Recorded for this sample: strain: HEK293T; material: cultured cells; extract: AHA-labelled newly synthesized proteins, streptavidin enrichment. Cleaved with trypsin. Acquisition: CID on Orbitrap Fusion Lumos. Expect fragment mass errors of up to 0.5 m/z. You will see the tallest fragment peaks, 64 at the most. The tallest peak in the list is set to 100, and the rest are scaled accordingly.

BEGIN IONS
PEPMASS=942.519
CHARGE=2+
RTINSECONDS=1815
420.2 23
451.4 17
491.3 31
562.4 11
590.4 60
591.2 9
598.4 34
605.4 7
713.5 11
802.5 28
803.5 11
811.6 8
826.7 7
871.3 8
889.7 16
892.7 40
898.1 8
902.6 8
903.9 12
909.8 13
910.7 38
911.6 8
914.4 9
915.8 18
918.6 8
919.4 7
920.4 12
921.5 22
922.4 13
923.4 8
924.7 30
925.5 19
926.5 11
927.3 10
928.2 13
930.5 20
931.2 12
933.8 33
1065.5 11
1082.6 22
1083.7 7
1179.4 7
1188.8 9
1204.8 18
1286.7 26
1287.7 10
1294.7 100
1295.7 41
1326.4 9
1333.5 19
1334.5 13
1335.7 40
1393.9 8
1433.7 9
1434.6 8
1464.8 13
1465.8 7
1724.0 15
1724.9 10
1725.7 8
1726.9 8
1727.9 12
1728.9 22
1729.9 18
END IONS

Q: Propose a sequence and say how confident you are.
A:
1. (tmtpro)-DAVPDQQLDFK(tmtpro) - 99%

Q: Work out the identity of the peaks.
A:
451.4: y1
598.4: y2
713.5: y3
826.7: y4
1082.6: y6
1294.7: y8
1393.9: y9
1464.8: y10
420.2: b1
491.3: b2
590.4: b3
802.5: b5
930.5: b6
1286.7: b9
1433.7: b10
562.4: a3
902.6: a6
933.8: precursor-H2O++
591.2: b3 13C
803.5: b5 13C
1083.7: y6 13C
1287.7: b9 13C
1295.7: y8 13C
1434.6: b10 13C
1465.8: y10 13C

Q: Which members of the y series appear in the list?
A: y1, y2, y3, y4, y6, y8, y9 and y10.

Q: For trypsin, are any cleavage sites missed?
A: No missed sites.

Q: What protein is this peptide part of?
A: Putative ATP-dependent RNA helicase DHX57 (DHX57, Q6P158), residues 791 to 801.